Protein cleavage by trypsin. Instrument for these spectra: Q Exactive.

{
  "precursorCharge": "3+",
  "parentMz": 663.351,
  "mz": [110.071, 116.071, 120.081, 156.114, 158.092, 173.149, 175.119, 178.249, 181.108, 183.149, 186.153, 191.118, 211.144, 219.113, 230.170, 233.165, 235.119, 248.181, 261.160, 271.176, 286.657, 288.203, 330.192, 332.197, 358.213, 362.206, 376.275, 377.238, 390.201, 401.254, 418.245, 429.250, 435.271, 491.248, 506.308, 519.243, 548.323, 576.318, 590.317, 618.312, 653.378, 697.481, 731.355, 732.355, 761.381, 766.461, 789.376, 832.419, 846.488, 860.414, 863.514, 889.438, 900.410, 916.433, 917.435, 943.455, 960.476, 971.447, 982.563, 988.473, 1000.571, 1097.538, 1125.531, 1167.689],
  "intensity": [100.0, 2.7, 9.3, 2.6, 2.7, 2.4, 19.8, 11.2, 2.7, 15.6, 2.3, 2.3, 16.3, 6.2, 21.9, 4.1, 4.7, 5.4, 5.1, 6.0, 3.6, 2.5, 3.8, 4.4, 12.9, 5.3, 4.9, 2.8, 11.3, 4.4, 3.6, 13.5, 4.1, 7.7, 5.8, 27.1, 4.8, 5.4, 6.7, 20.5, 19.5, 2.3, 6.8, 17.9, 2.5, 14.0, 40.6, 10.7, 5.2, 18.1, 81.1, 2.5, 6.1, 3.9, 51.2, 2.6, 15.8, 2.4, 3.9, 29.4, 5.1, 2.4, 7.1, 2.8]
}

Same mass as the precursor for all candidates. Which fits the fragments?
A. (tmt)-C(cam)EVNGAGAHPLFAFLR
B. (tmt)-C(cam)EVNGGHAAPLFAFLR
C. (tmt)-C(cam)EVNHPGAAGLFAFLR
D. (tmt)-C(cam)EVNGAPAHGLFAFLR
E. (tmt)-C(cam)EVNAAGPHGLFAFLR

A, i.e. (tmt)-C(cam)EVNGAGAHPLFAFLR.

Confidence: almost certain, 99%
Fragment annotation: H immonium = 110.071 | F immonium = 120.081 | y1-17 = 158.092 | y1 = 175.119 | PL-28 internal = 183.149 | FA-28 internal = 191.118 | PL internal = 211.144 | FA internal = 219.113 | intact tag = 230.170 | LF-28 internal = 233.165 | HP internal = 235.119 | LF internal = 261.160 | y2-17 = 271.176 | y2 = 288.203 | LFA internal = 332.197 | PLF internal = 358.213 | a1 = 362.206 | b1 = 390.201 | y3-17 = 418.245 | PLFA internal = 429.250 | y3 = 435.271 | a2 = 491.248 | y4 = 506.308 | b2 = 519.243 | PLFAF internal = 576.318 | a3 = 590.317 | b3 = 618.312 | y5 = 653.378 | b4 = 732.355 | a5 = 761.381 | y6 = 766.461 | b5 = 789.376 | a6 = 832.419 | y7-17 = 846.488 | b6 = 860.414 | y7 = 863.514 | a7 = 889.438 | b7-17 = 900.410 | b7 = 917.435 | a8 = 960.476 | b8-17 = 971.447 | b8 = 988.473 | y8 = 1000.571 | a9 = 1097.538 | b9 = 1125.531